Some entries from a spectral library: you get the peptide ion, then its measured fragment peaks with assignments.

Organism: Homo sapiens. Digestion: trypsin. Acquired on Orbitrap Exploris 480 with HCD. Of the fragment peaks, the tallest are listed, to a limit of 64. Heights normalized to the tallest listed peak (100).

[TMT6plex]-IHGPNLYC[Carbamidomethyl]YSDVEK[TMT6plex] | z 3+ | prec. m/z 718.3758
110.071 35 Imm-H
120.081 7
133.043 4 Imm-C(cam)
136.076 16 Imm-Y
169.097 4
175.119 13
176.159 4
227.844 9
229.132 5
230.141 5
230.170 100 tag ion
230.198 8
248.182 11
280.221 4
298.678 5
313.244 5
314.161 4
330.268 5
343.256 5 b1
355.218 5
360.721 11
374.718 31 b5++
376.275 31 y1
408.753 5
417.263 14
417.758 7
431.261 17 b6++
433.297 6
458.283 5
480.314 8 b2
487.300 4
505.318 15 y2
513.290 5
537.337 5 b3
545.342 7
586.336 10
587.322 4
595.341 9
604.385 11 y3
612.387 4
694.871 5
695.366 10
697.702 6
701.399 4 y4-H2O
702.838 4
703.877 10
704.380 11
704.896 6
710.411 5
748.442 4 b5
749.397 4
787.993 4
806.447 13 y5
828.033 4
902.442 4
920.449 5
969.482 7
1031.474 5
1076.517 8
1077.505 11
1094.517 6
1129.527 6 y7
1279.668 6
1280.681 8
Reliability: 99%